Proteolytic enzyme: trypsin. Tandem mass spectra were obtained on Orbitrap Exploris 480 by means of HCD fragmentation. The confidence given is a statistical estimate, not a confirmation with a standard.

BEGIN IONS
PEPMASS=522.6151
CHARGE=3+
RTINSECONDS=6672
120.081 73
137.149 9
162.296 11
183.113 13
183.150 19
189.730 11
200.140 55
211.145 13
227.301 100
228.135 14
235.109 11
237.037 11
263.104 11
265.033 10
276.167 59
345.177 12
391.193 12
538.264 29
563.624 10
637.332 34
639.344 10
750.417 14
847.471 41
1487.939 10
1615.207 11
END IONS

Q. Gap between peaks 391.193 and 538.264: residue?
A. A gap of 147.071 fits phenylalanine (F), residue mass 147.068.

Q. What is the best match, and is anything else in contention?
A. NISSLGFPLVFDTR - near certain

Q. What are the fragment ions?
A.
mz,ion
276.167,y2
391.193,y3
538.264,y4
637.332,y5
750.417,y6
847.471,y7
228.135,b2
200.140,a2
183.150,internal-PL-CO
211.145,internal-PL
235.109,internal-FD-CO
263.104,internal-FD
345.177,internal-SSLG
120.081,imm F

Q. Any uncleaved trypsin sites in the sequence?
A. Missed cleavages: none.

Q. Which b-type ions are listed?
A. b2.

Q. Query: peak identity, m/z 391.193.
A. The m/z 391.193 peak is y3, meaning the last 3 residues (DTR), charge 1+.